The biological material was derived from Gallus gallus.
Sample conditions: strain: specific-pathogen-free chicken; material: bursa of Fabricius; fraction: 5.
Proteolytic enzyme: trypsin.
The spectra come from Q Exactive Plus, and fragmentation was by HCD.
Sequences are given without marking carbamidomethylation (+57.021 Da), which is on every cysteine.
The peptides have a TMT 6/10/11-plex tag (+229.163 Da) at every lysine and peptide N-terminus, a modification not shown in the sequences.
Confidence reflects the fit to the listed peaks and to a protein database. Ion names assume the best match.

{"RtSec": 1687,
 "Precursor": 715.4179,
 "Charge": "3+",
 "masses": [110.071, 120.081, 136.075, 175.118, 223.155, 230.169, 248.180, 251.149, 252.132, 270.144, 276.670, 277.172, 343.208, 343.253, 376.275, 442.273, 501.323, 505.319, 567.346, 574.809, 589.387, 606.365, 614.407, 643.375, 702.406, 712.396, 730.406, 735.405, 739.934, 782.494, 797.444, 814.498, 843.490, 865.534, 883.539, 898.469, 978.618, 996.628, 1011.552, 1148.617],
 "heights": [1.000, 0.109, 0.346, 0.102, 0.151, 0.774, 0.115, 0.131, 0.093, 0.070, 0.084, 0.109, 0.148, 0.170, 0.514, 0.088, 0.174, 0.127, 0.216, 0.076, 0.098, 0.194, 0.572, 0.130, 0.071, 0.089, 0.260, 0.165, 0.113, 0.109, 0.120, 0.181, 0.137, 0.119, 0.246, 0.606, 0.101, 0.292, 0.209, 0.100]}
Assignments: 376.275 -> y1; 505.319 -> y2; 606.365 -> y3; 735.405 -> y4; 898.469 -> y5; 1011.552 -> y6; 1148.617 -> y7; 574.809 -> y7^2+; 343.253 -> b1; 501.323 -> b3; 614.407 -> b4; 782.494 -> b6; 883.539 -> b7; 996.628 -> b8; 567.346 -> b9^2+; 865.534 -> b7-H2O; 978.618 -> b8-H2O; 223.155 -> internal IH-CO; 251.149 -> internal IH; 252.132 -> internal PAT-H2O; 270.144 -> internal PAT; 110.071 -> imm. H; 136.075 -> imm. Y; 230.169 -> intact tag
Best candidate: ISAIPATIHIYETEK 99%
Calculated monoisotopic mass: 2143.2295 Da
Error: +1.1 ppm
Matched intensity: 77%
Bond coverage: 12 of 14
Protein: Glycylpeptide N-tetradecanoyltransferase (NMT1, A0A1L1RKT0)
Residues: 225-239
Measured neutral mass: 2143.232 Da
Cleavage: one end was not made by the enzyme
Residues the ladder does not order: S2-A3, P5-A6